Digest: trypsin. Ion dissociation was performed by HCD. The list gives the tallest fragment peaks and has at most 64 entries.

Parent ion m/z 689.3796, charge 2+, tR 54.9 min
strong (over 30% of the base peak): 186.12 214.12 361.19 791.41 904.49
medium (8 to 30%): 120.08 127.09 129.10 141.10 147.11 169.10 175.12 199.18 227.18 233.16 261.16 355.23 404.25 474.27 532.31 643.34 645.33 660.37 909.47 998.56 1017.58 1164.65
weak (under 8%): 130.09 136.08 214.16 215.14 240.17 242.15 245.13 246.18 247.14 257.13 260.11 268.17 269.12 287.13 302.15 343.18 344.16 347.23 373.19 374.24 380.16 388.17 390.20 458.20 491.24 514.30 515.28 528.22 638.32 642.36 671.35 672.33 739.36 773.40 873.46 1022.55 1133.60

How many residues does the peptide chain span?
Residues: 12.

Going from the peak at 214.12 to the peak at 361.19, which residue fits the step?
Difference 147.07, in line with phenylalanine (F) (residue mass 147.07).

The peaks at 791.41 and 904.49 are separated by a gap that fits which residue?
gap=113.08; residue=leucine or isoleucine (L/I); residue mass=113.08

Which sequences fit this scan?
NVFLLMQQGTVK
How sure: firm, 99%

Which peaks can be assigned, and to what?
y1: 147.11
y2: 246.18
y3: 347.23
y4: 404.25
y5: 532.31
y6: 660.37
y7: 791.41
y8: 904.49
y9: 1017.58
y10: 1164.65
b2: 214.12
b3: 361.19
b4: 474.27
y1-H2O: 129.10
y1-NH3: 130.09
y5-H2O: 514.30
y5-NH3: 515.28
y6-H2O: 642.36
y6-NH3: 643.34
y7-H2O: 773.40
b3-H2O: 343.18
b3-NH3: 344.16
a2: 186.12
int LL-CO: 199.18
int LL: 227.18
int FL-CO: 233.16
int VF: 247.14
int QQ: 257.13
int MQ: 260.11
int FL: 261.16
int QGT-H2O: 269.12
int QGT: 287.13
int LMQ: 373.19
int FLL: 374.24
int MQQ: 388.17
imm. F: 120.08

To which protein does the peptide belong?
Lysosomal-trafficking regulator (LYST, Q99698), residues 1306 to 1317.

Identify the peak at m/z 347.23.
m/z 347.23 is identified as y3, representing the last 3 residues (TVK), charge 1+.